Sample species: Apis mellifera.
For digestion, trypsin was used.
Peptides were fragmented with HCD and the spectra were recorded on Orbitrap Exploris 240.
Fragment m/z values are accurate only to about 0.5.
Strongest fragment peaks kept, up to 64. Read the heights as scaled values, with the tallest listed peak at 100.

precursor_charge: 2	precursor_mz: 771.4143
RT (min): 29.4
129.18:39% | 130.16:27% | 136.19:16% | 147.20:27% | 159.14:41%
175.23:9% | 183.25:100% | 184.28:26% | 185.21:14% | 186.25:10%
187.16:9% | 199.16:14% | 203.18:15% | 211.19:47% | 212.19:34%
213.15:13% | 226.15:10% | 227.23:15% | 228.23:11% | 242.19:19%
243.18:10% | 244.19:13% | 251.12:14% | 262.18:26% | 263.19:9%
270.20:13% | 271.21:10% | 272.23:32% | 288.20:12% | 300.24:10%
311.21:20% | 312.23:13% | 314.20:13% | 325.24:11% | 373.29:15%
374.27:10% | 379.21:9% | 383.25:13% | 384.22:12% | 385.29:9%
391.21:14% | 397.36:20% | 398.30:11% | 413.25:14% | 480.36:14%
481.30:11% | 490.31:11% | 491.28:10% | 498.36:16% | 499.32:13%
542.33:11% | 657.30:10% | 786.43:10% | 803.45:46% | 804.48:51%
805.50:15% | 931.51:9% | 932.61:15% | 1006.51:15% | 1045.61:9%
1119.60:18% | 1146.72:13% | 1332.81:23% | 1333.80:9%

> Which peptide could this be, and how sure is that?
PIWTLKPSEVEDK
Posterior probability: 99%

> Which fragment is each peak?
* 129.18 = y1-H2O
* 147.20 = y1
* 159.14 = Imm-W
* 183.25 = a2
* 211.19 = b2
* 244.19 = y2-H2O
* 262.18 = y2
* 379.21 = b3-H2O
* 391.21 = y3
* 397.36 = b3
* 480.36 = b4-H2O
* 490.31 = y4
* 498.36 = b4
* 786.43 = y7-NH3
* 803.45 = y7
* 931.51 = y8